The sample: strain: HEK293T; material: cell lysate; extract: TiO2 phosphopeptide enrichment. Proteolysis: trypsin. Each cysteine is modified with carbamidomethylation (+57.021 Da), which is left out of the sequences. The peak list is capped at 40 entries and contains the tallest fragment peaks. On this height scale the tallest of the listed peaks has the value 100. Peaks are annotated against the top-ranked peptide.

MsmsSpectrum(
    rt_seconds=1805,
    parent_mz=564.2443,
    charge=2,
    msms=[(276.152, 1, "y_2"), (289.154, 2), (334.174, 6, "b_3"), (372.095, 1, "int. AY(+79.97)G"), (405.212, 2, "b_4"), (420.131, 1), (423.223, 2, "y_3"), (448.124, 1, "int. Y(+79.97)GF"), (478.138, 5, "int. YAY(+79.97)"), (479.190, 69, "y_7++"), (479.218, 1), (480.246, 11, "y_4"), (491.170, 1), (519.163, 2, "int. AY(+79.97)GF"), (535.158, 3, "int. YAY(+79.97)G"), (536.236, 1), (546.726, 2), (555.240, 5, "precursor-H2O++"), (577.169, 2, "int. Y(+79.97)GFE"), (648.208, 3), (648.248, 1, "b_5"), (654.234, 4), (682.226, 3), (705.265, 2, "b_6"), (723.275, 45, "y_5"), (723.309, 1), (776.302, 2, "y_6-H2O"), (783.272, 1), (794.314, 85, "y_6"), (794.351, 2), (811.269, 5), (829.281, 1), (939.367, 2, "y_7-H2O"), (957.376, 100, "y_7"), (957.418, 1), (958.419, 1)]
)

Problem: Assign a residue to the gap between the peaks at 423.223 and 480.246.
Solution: The gap comes to 57.023. The residue that fits is glycine (G), residue mass 57.021.

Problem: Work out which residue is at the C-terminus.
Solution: Lysine, symbol K.

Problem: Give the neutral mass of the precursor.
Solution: Computed: 1126.474 Da. Method: (m/z − 1.00728) × 2.

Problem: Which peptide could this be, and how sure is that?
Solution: {"GIYAY(+79.97)GFEK": 0.99}

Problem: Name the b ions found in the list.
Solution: b3, b4, b5 and b6.

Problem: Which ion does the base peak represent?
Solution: The ion at m/z 957.376 is y_7, corresponding to the last 7 residues (YAYGFEK), charge 1+.

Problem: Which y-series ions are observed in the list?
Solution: y2, y3, y4, y5, y6 and y7.